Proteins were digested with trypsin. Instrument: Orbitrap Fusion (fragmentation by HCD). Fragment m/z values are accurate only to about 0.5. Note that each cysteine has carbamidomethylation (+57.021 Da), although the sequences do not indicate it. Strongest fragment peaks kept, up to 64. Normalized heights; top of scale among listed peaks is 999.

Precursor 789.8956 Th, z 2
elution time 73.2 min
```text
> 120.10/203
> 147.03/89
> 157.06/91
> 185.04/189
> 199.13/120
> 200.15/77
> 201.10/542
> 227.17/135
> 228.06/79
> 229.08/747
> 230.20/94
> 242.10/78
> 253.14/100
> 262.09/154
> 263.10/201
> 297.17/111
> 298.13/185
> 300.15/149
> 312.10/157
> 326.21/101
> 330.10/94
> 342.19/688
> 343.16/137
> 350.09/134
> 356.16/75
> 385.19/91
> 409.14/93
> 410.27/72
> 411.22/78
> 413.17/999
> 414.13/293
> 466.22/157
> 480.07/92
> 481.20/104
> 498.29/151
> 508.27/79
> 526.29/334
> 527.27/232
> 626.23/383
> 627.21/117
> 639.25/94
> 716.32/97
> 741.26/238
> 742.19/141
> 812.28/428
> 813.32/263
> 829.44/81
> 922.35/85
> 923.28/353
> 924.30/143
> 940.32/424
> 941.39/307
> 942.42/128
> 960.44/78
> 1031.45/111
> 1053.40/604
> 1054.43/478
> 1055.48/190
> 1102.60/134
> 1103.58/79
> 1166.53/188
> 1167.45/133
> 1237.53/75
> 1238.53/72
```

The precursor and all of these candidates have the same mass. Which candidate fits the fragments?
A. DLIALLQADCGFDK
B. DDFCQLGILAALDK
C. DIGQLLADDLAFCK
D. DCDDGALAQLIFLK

DLIALLQADCGFDK, candidate A.

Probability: 0.99
Matched peaks: 147.03 y1 | 262.09 y2 | 409.14 y3 | 466.22 y4 | 626.23 y5 | 741.26 y6 | 812.28 y7 | 940.32 y8 | 1053.40 y9 | 1166.53 y10 | 1237.53 y11 | 229.08 b2 | 342.19 b3 | 413.17 b4 | 526.29 b5 | 639.25 b6 | 922.35 y8-H2O | 923.28 y8-NH3 | 508.27 b5-H2O | 201.10 a2 | 385.19 a4 | 498.29 a5 | 120.10 immonium F | 414.13 b4 isotope | 627.21 y5 isotope | 742.19 y6 isotope | 813.32 y7 isotope | 924.30 y8-NH3 isotope | 941.39 y8 isotope | 1054.43 y9 isotope | 1167.45 y10 isotope | 1238.53 y11 isotope